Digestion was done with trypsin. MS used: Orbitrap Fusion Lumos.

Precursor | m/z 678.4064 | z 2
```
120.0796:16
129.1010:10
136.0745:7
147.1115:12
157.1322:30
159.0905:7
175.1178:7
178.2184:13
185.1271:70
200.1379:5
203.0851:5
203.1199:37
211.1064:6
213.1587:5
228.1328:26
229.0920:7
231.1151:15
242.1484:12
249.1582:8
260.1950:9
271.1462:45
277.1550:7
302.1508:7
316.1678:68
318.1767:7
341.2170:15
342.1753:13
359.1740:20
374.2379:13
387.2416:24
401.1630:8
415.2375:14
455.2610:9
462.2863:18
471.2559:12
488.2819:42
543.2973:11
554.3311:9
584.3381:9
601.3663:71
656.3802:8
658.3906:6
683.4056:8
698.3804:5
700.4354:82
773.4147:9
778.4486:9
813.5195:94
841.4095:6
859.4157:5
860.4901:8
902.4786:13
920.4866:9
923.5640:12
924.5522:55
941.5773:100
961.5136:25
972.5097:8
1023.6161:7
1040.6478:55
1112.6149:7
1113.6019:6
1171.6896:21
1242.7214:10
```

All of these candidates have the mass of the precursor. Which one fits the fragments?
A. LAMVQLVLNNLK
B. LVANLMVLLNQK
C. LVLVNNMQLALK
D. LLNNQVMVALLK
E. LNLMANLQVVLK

Candidate A. Ion matches (b and y): 16 for A, 3 for B, 4 for C, 5 for D and 7 for E.

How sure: 0.99
Peak assignments:
  147.11 y1 +K
  260.20 y2 +L
  374.24 y3 +N
  488.28 y4 +N
  601.37 y5 +L
  700.44 y6 +V
  813.52 y7 +L
  941.58 y8 +Q
  1040.65 y9 +V
  1171.69 y10 +M
  1242.72 y11 +A
  185.13 b2 +LA
  316.17 b3 +M
  415.24 b4 +V
  543.30 b5 +Q
  656.38 b6 +L
  129.10 y1-H2O
  471.26 y4-NH3
  584.34 y5-NH3
  683.41 y6-NH3
  924.55 y8-NH3
  1023.62 y9-NH3
  157.13 a2
  387.24 a4
  200.14 internal VQ-CO
  203.09 internal AM
  203.12 internal MV-CO
  213.16 internal LV
  228.13 internal VQ
  229.09 internal NN
  231.12 internal MV
  242.15 internal QL
  302.15 internal AMV
  341.22 internal VQL
  342.18 internal LNN
  359.17 internal MVQ
  455.26 internal LNNL